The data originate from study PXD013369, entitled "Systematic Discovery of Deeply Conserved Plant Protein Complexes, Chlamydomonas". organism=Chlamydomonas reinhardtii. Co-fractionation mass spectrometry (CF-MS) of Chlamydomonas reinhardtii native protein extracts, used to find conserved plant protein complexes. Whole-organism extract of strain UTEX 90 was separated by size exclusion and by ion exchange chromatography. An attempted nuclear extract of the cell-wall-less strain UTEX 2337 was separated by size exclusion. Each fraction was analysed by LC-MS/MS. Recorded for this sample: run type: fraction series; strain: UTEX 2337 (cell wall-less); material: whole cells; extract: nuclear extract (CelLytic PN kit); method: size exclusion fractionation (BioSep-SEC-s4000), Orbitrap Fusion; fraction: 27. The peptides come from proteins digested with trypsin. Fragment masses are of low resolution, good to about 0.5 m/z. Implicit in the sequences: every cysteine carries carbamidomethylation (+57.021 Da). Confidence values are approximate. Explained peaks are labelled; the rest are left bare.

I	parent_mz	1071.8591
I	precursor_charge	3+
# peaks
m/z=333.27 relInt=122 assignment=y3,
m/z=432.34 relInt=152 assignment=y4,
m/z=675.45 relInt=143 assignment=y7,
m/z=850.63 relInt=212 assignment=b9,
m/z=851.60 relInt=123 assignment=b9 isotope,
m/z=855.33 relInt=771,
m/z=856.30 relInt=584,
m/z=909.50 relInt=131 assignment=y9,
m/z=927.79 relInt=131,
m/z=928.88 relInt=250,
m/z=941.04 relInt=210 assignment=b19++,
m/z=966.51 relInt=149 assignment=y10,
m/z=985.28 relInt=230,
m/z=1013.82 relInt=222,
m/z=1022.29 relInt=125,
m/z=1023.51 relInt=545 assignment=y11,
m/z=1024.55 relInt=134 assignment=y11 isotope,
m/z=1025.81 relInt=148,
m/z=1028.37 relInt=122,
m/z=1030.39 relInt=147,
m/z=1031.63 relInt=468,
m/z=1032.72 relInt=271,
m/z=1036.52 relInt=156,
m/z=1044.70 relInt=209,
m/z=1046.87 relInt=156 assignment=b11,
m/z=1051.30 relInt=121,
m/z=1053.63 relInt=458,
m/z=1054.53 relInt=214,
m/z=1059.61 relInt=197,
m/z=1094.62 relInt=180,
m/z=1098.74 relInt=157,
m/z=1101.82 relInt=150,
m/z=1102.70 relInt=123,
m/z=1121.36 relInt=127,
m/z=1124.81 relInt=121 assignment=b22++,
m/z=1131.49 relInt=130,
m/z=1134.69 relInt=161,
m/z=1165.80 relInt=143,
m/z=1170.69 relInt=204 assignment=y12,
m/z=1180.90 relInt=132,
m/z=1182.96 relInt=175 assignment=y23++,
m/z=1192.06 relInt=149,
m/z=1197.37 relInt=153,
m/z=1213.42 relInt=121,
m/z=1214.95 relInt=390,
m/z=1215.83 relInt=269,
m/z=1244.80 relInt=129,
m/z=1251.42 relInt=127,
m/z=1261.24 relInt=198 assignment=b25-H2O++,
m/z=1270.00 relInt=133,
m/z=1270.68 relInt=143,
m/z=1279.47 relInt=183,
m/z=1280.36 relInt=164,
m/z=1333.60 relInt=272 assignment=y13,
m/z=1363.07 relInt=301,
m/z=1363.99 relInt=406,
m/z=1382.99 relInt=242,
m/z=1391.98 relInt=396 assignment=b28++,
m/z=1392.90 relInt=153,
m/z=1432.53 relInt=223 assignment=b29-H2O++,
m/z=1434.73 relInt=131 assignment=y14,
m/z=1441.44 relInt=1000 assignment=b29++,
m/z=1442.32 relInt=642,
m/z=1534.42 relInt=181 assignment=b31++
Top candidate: TGTGLLHGIPVALGVMDFTYM(ox)GGSM(ox)GSVVGEK
Estimated confidence: 0.90
Monoisotopic mass: 3212.5556 Da; Matched intensity: 34%; Bond coverage: 12 of 31; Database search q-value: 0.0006; Source protein: CoA carboxyltransferase N-terminal domain-containing protein (CHLRE_12g484000v5, A0A2K3D1L8); Position in protein: 155-186; Protein's organism: Chlamydomonas reinhardtii; Neutral mass: 3212.555 Da; Order not fixed by the main ion series: T1-I9, P10-V11, A12-F18, S24-M25, G26-V28, G30-E31